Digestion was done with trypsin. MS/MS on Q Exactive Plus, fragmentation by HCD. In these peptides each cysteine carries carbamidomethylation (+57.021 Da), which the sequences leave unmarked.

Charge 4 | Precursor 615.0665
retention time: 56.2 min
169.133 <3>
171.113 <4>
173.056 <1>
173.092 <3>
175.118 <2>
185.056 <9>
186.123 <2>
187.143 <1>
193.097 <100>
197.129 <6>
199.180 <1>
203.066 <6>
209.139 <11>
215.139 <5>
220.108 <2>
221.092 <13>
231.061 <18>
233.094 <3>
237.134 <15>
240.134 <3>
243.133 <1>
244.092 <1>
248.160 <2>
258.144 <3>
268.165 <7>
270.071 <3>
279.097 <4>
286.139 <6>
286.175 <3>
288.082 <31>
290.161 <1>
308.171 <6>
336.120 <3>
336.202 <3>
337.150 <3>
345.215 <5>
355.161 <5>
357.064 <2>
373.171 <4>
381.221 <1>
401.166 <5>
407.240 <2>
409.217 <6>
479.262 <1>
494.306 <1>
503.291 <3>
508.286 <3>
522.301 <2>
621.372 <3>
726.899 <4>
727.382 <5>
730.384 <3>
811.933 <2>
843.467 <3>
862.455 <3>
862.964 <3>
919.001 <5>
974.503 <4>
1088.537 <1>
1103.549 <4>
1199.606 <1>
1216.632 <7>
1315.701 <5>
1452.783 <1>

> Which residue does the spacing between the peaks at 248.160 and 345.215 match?
Gap of 97.055 observed, consistent with residue mass 97.053 for proline (P).

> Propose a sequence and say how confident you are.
{"GYDDGLLTAVHVLEMLDRNPTK": "99%"}

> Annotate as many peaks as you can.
{"int GL": 171.113, "int DG": 173.056, "int TA": 173.092, "int LT-CO": 187.143, "a2": 193.097, "int LT-H2O": 197.129, "int DD-CO": 203.066, "int VH-CO": 209.139, "int LT": 215.139, "b2": 221.092, "int DD": 231.061, "int VH": 237.134, "int LE": 243.133, "y2": 248.160, "int LTA-H2O": 268.165, "int YD": 279.097, "int DGL": 286.139, "int LTA": 286.175, "int DDG": 288.082, "int AVH": 308.171, "b3": 336.120, "int VHV": 336.202, "y3": 345.215, "int DDGL": 401.166, "int AVHV": 407.240, "int TAVH": 409.217, "int HVLE": 479.262, "y6": 730.384, "y14 2+": 811.933, "y7": 843.467, "y15 2+": 862.455, "y15 2+ isotope": 862.964, "y16 2+": 919.001, "y8": 974.503, "y9": 1103.549, "y10-NH3": 1199.606, "y10": 1216.632, "y11": 1315.701}

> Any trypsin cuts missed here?
1, located after R18.